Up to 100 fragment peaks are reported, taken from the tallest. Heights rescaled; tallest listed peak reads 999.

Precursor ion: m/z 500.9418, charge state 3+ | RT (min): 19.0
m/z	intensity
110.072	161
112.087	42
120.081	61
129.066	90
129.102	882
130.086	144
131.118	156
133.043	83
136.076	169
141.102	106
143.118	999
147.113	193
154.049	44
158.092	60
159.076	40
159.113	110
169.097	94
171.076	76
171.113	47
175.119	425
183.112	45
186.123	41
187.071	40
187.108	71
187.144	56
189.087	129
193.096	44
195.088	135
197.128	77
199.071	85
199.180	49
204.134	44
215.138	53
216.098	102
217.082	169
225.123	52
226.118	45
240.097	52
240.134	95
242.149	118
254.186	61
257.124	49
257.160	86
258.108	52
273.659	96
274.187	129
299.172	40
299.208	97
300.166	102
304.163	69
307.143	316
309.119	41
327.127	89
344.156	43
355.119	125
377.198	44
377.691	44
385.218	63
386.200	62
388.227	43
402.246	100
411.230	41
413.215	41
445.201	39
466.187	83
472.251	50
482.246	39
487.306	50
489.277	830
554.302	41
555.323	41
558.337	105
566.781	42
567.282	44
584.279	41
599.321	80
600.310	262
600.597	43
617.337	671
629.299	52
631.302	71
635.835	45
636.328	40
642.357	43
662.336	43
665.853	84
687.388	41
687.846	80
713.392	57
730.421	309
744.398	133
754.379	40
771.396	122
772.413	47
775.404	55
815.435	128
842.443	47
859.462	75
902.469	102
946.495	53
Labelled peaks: 175.119 y1+ | 274.187 y2+ | 402.246 y3+ | 489.277 y4+ | 617.337 y5+ | 730.421 y6+ | 859.462 y7+ | 946.495 y8+ | 665.853 y11++ | 171.113 b1+ | 299.208 b2+ | 555.323 b4+ | 642.357 b5+ | 771.396 b6+ | 386.200 b6++ | 158.092 y1-NH3+ | 257.160 y2-NH3+ | 385.218 y3-NH3+ | 472.251 y4-NH3+ | 599.321 y5-H2O+ | 600.310 y5-NH3+ | 300.166 y5-H2O++ | 713.392 y6-NH3+ | 842.443 y7-NH3+ | 141.102 b2-H2O++ | 754.379 b6-NH3+ | 377.198 b6-H2O++ | 377.691 b6-NH3++ | 143.118 a1+ | 189.087 internal SE-CO | 199.071 internal SE-H2O | 216.098 internal QS | 217.082 internal SE | 242.149 internal LQ | 257.124 internal QQ | 344.156 internal QQS | 112.087 imm R-NH3
Match: [Carbamidomethyl]-LKQQSELQSQVR
Confidence: high
PTMs: carbamidomethylation on the N-terminus
Molecular formula: C62H109N21O22
Monoisotopic mass: 1499.8056 Da
Error: -1.4 ppm
Bond coverage: 10 of 11
Source protein: LIM and SH3 domain protein 1 (LASP1, Q14847)
Position in protein: 74-85
Organism: Homo sapiens

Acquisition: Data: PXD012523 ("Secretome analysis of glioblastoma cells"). The origin of the sample is Homo sapiens. The study asks which proteins glioblastoma cells secrete under hypoxia in a PERK-dependent way. Conditioned serum-free media from LN308 cells were collected after 72 h under hypoxia or normoxia, with or without the PERK inhibitor GSK2606414, and analysed by label-free shotgun proteomics. Sample details: strain: LN308 glioblastoma cell line; material: conditioned medium (secretome); medium: serum-free DMEM; extract: ethanol-precipitated proteins, tryptic digest. Cleaved with trypsin. How were the spectra acquired? On Q Exactive, using HCD.